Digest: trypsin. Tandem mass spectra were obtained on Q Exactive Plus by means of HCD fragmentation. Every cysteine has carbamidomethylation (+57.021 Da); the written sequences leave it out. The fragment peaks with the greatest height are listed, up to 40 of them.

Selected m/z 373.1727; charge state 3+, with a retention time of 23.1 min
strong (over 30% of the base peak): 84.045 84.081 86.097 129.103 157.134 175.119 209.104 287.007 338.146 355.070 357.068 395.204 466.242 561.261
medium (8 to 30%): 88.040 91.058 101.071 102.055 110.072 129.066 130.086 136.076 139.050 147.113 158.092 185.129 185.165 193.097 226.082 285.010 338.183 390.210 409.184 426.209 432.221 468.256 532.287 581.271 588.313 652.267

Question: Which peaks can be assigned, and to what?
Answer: 395.204: y3, 84.045: immonium E-H2O, 175.119: y1, 209.104: b2, 338.146: b3, 466.242: y4, 409.184: b4, 338.183: y2, 581.271: y5, 652.267: b6, 101.071: immonium Q, 88.040: immonium D, 136.076: immonium Y, 102.055: immonium E, 158.092: y1-NH3, 110.072: immonium H

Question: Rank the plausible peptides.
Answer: AHEAQDAGYR
Probability correct: 0.99

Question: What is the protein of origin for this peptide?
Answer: Protein phosphatase 3 catalytic subunit alpha (Ppp3ca, P63328), residues 280 to 289 (other genes whose proteins hold it: 2).